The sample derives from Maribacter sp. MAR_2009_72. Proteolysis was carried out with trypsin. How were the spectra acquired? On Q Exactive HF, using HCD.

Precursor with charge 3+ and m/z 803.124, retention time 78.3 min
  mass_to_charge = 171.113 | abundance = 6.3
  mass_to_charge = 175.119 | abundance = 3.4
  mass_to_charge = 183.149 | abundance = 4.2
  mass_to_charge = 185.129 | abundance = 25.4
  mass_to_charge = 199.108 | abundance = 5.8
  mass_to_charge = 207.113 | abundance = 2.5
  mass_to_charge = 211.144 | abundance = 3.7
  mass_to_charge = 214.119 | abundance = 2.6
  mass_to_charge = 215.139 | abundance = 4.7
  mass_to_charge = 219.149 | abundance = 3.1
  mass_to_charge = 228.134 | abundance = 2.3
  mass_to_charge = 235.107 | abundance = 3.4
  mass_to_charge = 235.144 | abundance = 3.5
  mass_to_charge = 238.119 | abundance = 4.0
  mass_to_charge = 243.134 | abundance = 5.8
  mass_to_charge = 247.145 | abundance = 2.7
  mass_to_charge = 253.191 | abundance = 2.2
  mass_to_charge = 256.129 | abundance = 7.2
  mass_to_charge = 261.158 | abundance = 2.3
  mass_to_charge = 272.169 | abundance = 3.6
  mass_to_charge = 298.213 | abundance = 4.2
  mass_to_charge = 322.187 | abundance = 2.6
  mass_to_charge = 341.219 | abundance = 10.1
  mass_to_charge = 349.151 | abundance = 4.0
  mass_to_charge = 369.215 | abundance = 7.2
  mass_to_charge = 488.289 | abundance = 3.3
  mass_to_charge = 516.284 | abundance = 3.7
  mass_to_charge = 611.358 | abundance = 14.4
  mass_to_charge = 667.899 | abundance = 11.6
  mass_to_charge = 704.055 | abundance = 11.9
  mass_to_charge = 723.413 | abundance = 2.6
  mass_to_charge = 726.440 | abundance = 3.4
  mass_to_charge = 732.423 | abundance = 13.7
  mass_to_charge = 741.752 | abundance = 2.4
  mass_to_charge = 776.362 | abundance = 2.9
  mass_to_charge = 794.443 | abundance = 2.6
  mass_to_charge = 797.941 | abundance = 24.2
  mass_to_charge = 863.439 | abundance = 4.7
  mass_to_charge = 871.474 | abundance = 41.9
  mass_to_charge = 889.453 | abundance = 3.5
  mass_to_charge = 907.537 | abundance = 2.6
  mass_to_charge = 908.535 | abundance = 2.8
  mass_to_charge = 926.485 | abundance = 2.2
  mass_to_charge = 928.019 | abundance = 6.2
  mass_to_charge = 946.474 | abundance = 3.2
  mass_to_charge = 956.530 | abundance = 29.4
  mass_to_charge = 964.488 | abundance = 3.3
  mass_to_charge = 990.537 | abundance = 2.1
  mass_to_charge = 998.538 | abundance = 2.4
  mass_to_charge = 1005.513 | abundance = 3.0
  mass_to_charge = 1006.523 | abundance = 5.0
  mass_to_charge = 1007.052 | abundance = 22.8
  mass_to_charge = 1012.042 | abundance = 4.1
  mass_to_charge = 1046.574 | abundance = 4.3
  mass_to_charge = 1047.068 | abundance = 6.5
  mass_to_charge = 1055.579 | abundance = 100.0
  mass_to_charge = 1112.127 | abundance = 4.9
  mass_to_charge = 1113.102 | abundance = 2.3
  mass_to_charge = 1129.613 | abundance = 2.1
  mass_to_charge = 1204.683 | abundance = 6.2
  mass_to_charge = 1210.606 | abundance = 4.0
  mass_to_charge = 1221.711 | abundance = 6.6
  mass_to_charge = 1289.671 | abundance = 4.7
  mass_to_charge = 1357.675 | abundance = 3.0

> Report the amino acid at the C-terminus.
Arginine (R).

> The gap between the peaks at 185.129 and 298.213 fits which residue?
Gap 113.084: leucine or isoleucine (L/I), residue mass 113.084.

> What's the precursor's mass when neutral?
2406.350 Da, from (m/z − 1.00728) × 3.

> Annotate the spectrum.
  175.12 y1 +R
  272.17 y2 +P
  726.44 y6
  1221.71 y11
  611.36 y11^2
  667.90 y12^2 +L
  732.42 y13^2 +E
  797.94 y14^2 +M
  871.47 y15^2 +F
  928.02 y16^2 +L
  956.53 y17^2 +G
  1007.05 y18^2 +T
  1055.58 y19^2 +P
  704.06 y19^3
  1112.13 y20^2 +I
  741.75 y20^3
  185.13 b2 +AI
  298.21 b3 +I
  1204.68 y11-NH3
  723.41 y13-H2O^2
  998.54 y18-NH3^2
  1046.57 y19-H2O^2
  1047.07 y19-NH3^2
  171.11 int(GL)
  183.15 int(IP-CO)
  199.11 int(PT)
  211.14 int(IP)
  215.14 int(EL-CO)
  228.13 int(QV)
  238.12 int(PTG-H2O)
  243.13 int(EL)
  256.13 int(PTG)
  261.16 int(LF)
  369.22 int(IPTG)
  516.28 int(PTGLF)

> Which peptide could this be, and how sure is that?
AIIPTGLFMELPVGIEAQVRPR, 0.99